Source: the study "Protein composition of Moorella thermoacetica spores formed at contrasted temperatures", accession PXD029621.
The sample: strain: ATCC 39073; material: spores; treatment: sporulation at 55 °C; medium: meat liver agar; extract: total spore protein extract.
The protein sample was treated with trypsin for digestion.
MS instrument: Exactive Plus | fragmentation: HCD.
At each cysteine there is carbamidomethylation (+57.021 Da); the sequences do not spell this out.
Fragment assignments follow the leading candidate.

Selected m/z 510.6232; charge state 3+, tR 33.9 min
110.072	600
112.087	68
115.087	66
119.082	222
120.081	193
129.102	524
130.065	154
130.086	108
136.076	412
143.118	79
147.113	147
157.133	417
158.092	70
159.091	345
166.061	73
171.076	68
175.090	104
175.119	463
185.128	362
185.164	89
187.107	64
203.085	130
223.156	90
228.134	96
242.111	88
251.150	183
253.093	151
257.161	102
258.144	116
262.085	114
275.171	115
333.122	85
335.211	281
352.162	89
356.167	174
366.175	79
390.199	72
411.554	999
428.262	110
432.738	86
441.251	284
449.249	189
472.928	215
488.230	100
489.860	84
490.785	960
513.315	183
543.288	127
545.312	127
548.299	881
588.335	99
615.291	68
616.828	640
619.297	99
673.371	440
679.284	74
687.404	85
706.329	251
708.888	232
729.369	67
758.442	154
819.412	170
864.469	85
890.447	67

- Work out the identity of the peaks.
  y1 at 175.119, y5 at 513.315, y5^2 at 257.161, y6^2 at 335.211, y8^2 at 441.251, y9^2 at 490.785, y10^2 at 548.299, y11^2 at 616.828, y11^3 at 411.554, y12^2 at 673.371, y12^3 at 449.249, y13^2 at 708.888, y13^3 at 472.928, b2 at 185.128, y1-NH3 at 158.092, y8-NH3 at 864.469, y8-NH3^2 at 432.738, a2 at 157.133, int LH-CO at 223.156, int LH at 251.150, int HD at 253.093, int HDV at 352.162, int LHD at 366.175, imm H at 110.072, imm R-NH3 at 112.087

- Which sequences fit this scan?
  IALHDVPDRPGIAR
How sure: 0.99